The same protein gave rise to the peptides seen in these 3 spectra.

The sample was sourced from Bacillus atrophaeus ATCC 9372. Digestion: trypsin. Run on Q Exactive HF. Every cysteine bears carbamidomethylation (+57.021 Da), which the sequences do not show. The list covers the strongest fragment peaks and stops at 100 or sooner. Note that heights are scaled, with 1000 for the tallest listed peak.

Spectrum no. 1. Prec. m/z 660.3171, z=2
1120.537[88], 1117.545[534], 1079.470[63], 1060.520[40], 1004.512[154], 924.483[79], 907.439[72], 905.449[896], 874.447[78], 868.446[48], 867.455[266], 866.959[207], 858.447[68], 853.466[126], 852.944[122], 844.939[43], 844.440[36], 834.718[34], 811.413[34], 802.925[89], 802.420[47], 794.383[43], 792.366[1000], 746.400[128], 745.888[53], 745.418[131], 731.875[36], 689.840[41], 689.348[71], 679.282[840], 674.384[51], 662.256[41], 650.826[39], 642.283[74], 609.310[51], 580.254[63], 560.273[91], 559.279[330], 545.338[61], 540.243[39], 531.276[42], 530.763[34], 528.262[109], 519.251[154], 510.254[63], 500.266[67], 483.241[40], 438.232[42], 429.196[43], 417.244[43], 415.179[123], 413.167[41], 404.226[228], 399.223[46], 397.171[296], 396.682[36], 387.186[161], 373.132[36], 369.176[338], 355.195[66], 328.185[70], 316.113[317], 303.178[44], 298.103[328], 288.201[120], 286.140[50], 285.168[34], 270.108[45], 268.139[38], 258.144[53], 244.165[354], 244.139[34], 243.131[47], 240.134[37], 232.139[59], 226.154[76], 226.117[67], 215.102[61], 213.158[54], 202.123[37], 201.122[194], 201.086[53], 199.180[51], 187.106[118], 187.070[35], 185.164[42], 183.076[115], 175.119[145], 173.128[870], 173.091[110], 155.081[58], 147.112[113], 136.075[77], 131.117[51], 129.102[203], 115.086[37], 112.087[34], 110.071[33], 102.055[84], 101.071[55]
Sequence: EADVLICDTAGR (99%)
Fragment matches: 102.055 -> a1, 112.087 -> Imm-R-NH3, 173.091 -> a2, 175.119 -> y1, 183.076 -> b2-H2O, 185.164 -> internal VL-CO, 187.070 -> internal AD, 187.106 -> internal DV-CO, 201.086 -> b2, 213.158 -> internal VL, 215.102 -> internal DV, 232.139 -> y2, 285.168 -> y3-H2O, 286.140 -> internal ADV, 298.103 -> b3-H2O, 303.178 -> y3, 316.113 -> b3, 328.185 -> internal DVL, 387.186 -> a4, 396.682 -> y7^2, 397.171 -> b4-H2O, 399.223 -> internal ADVL, 404.226 -> y4, 415.179 -> b4, 500.266 -> a5, 510.254 -> b5-H2O, 519.251 -> y5, 528.262 -> b5, 560.273 -> y10^2, 662.256 -> y6-NH3, 679.282 -> y6, 792.366 -> y7, 905.449 -> y8, 1004.512 -> y9

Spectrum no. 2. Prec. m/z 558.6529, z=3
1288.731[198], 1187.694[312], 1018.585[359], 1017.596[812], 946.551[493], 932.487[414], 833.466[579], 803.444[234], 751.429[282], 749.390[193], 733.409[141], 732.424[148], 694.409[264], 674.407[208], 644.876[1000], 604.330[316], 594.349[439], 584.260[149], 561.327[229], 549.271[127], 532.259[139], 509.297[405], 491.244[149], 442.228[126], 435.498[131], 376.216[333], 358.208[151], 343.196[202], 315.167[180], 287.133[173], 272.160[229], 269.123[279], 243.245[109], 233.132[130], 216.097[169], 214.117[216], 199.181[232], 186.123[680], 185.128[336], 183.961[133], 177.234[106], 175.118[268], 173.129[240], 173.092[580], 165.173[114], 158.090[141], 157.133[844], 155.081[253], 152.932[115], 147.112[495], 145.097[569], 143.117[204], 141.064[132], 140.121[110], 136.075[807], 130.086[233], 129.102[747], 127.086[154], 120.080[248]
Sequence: ATNVTGIALTKLDGTAK (99%)
Fragment matches: 129.102 -> y1-H2O, 130.086 -> y1-NH3, 145.097 -> a2, 147.112 -> y1, 155.081 -> b2-H2O, 157.133 -> internal IA-CO, 173.092 -> b2, 185.128 -> internal IA, 186.123 -> internal NV-CO, 214.117 -> internal NV, 216.097 -> internal TN, 269.123 -> b3-H2O, 272.160 -> internal TGI, 287.133 -> b3, 315.167 -> internal TNV, 343.196 -> internal TGIA, 358.208 -> y4-H2O, 376.216 -> y4, 491.244 -> y5, 509.297 -> y10^2, 594.349 -> y12^2, 604.330 -> y6, 644.876 -> y13^2, 694.409 -> y14^2, 732.424 -> y7, 751.429 -> y15^2, 833.466 -> y8, 946.551 -> y9, 1017.596 -> y10, 1187.694 -> y12, 1288.731 -> y13

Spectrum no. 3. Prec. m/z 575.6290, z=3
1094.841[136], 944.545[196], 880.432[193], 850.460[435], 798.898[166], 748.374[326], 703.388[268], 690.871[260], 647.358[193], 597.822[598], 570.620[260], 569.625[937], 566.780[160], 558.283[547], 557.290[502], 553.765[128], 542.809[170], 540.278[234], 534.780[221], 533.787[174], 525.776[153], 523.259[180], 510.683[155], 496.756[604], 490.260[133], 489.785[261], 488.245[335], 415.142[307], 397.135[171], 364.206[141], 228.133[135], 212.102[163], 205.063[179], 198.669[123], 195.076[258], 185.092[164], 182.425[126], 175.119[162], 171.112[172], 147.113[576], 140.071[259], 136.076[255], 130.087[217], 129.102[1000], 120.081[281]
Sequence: QTDSVSEKFKEGLEK (99%)
Fragment matches: 120.081 -> Imm-F, 129.102 -> y1-H2O, 130.087 -> y1-NH3, 147.113 -> y1, 171.112 -> internal GL, 212.102 -> b2-H2O, 415.142 -> b4-NH3, 489.785 -> y8^2, 557.290 -> y5-H2O, 558.283 -> y5-NH3, 566.780 -> b10-H2O^2, 569.625 -> precursor-H2O^3, 597.822 -> y10^2, 647.358 -> y11^2, 690.871 -> y12^2, 703.388 -> y6, 748.374 -> y13^2, 798.898 -> y14^2, 850.460 -> y7

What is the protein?
Signal recognition particle receptor FtsY (ftsY, A0ABM5LWI3).

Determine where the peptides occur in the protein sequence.
QTDSVSEKFKEGLEK (14-28), EADVLICDTAGR (202-213), ATNVTGIALTKLDGTAK (264-280).

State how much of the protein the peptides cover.
Of 329 residues, they cover 44 (13%).